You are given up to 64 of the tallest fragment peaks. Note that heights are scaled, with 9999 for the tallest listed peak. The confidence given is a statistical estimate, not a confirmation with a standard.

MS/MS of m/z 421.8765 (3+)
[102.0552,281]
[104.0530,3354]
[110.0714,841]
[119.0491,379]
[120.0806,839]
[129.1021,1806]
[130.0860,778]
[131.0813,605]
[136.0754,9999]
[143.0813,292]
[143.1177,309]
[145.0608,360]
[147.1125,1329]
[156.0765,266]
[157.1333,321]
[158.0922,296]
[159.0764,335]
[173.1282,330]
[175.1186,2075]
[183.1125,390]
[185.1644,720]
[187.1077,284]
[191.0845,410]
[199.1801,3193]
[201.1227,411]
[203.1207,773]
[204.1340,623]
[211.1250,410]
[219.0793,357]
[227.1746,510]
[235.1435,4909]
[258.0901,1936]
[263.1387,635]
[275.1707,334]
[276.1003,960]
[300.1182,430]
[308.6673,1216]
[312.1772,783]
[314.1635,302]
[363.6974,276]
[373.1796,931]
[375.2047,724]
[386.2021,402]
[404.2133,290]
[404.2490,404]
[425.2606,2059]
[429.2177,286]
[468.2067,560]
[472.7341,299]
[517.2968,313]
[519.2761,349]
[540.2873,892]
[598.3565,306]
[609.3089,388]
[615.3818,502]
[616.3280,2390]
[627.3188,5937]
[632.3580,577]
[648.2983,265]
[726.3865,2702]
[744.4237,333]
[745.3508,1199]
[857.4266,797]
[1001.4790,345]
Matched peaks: 175.12 [y1 +R] | 312.18 [y2 +H] | 425.26 [y3 +L] | 540.29 [y4 +D] | 627.32 [y5 +S] | 314.16 [y5^2] | 726.39 [y6 +V] | 363.70 [y6^2] | 857.43 [y7 +M] | 429.22 [y7^2] | 472.73 [y8^2 +S] | 1001.48 [y9 +G] | 263.14 [b2 +YV] | 158.09 [y1-NH3] | 609.31 [y5-H2O] | 235.14 [a2] | 145.06 [int GS] | 187.11 [int VS] | 191.08 [int SM-CO] | 219.08 [int SM] | 258.09 [int GSM-H2O] | 276.10 [int GSM] | 104.05 [immonium M] | 110.07 [immonium H] | 136.08 [immonium Y]
Suggested sequence: YVGSMVSDLHR
Reliability: 0.99
Share of listed intensity explained: 61%; Bond coverage: 9 of 10; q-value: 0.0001; Observed mass: 1262.608 Da

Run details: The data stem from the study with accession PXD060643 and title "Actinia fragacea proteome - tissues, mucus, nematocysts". The sample analysed here came from Actinia fragacea. The sample: material: nematocysts; extract: SDT buffer protein extract, trypsin digest. Cleaved with trypsin. Measurements were performed with Q Exactive HF as the instrument.